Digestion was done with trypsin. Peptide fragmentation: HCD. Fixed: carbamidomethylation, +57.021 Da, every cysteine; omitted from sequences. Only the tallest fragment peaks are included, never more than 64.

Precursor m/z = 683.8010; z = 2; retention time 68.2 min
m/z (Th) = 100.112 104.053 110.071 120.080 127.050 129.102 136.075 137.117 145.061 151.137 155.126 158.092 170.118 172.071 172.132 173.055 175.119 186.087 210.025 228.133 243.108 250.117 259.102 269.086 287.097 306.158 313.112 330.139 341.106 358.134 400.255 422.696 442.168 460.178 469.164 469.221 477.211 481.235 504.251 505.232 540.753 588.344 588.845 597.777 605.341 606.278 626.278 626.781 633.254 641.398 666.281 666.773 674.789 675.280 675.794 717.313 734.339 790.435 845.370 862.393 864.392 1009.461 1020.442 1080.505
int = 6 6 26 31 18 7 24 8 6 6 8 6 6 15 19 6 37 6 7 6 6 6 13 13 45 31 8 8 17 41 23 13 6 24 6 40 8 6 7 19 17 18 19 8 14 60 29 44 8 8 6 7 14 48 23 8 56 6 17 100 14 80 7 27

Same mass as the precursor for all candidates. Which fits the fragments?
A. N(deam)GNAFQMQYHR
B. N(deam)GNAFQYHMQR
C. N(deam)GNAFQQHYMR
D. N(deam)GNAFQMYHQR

Option C: N(deam)GNAFQQHYMR.

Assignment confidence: confident
Peak assignments: y(1) = 175.119 | y(2) = 306.158 | y(3) = 469.221 | y(4) = 606.278 | y(5) = 734.339 | y(6) = 862.393 | y(7) = 1009.461 | y(7)++ = 505.232 | y(8) = 1080.505 | y(8)++ = 540.753 | y(9)++ = 597.777 | y(10)++ = 626.278 | b(2) = 173.055 | b(3) = 287.097 | b(4) = 358.134 | b(6) = 633.254 | y(1)-NH3 = 158.092 | y(5)-NH3 = 717.313 | y(6)-NH3 = 845.370 | b(3)-H2O = 269.086 | b(4)-NH3 = 341.106 | a(2) = 145.061 | a(3) = 259.102 | a(4) = 330.139 | precursor-H2O++ = 674.789 | precursor-NH3++ = 675.280 | int GN = 172.071 | int NA = 186.087 | int GNA = 243.108 | Imm-M = 104.053 | Imm-H = 110.071 | Imm-F = 120.080 | Imm-Y = 136.075 | y(10)++ isotope = 626.781